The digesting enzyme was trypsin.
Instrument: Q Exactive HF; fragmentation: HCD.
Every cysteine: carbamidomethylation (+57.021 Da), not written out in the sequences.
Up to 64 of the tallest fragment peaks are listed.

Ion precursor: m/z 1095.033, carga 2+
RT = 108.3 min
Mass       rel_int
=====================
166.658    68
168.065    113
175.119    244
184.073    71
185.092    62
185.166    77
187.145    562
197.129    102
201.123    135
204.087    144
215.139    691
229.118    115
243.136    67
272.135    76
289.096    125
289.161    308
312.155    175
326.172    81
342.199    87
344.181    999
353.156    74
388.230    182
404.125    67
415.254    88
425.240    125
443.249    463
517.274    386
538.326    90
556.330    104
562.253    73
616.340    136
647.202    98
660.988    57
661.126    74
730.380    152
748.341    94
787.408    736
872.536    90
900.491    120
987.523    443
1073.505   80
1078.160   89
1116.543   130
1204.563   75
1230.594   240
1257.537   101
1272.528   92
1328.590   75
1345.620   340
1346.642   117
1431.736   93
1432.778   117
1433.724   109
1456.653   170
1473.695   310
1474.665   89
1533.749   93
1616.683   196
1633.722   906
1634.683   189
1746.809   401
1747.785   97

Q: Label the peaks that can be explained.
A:
ion	m/z
y1 +R	175.12
y2 +N	289.16
y3 +V	388.23
y4 +E	517.27
y5 +V	616.34
y6 +N	730.38
y7 +G	787.41
y8 +I	900.49
y9 +S	987.52
y11 +NE	1230.59
y12 +D	1345.62
y13 +Q	1473.70
y14 +C	1633.72
y15 +I	1746.81
b2 +TI	215.14
b3 +E	344.18
b4 +V	443.25
b5 +I	556.33
b9	1073.51
y2-NH3	272.14
y13-NH3	1456.65
y14-NH3	1616.68
b2-H2O	197.13
b3-H2O	326.17
b4-H2O	425.24
b5-H2O	538.33
b11-NH3	1272.53
a2	187.15
a4	415.25
internal SI	201.12
internal EV	229.12
internal IE	243.14
internal CQ	289.10
internal IEV	342.20
internal CQD	404.13

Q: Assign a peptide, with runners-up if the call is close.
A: TIEVICQDNESIGNVEVNR
How sure: 0.99
Other contenders: -

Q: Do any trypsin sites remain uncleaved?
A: Zero missed sites.